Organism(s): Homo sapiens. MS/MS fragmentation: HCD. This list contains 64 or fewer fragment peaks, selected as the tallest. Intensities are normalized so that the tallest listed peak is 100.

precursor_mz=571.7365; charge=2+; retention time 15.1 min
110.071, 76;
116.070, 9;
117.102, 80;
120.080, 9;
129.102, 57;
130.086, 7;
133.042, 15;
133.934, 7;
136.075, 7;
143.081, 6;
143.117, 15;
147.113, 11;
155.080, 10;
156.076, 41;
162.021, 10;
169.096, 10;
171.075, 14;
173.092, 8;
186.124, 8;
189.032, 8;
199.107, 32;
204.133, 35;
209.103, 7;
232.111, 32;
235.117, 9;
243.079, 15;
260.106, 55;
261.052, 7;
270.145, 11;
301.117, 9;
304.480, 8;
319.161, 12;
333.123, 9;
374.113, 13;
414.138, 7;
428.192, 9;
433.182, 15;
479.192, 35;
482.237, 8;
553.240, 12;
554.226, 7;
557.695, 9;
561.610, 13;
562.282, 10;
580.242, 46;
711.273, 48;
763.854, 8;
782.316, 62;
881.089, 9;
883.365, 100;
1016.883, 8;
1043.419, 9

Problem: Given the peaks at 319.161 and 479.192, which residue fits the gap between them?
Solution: With a residue mass of 160.031, cysteine (C) with carbamidomethylation matches the gap of 160.031.

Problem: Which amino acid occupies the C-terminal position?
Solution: It is lysine (K).

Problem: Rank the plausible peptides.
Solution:
#1 VC[Carbamidomethyl]TAMTC[Carbamidomethyl]DGK (confident, 99%)

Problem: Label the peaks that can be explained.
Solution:
- 129.102: y1-H2O
- 130.086: y1-NH3
- 133.042: imm(C(cam))
- 147.113: y1
- 155.080: internal-TA-H2O
- 173.092: internal-TA
- 186.124: y2-H2O
- 204.133: y2
- 232.111: a2
- 260.106: b2
- 319.161: y3
- 333.123: internal-C[Carbamidomethyl]TA
- 433.182: y8-H2O^2
- 479.192: y4
- 580.242: y5
- 711.273: y6
- 782.316: y7
- 883.365: y8

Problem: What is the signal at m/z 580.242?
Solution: The signal at m/z 580.242 is annotated y5: the last 5 residues (TCDGK), charge 1+.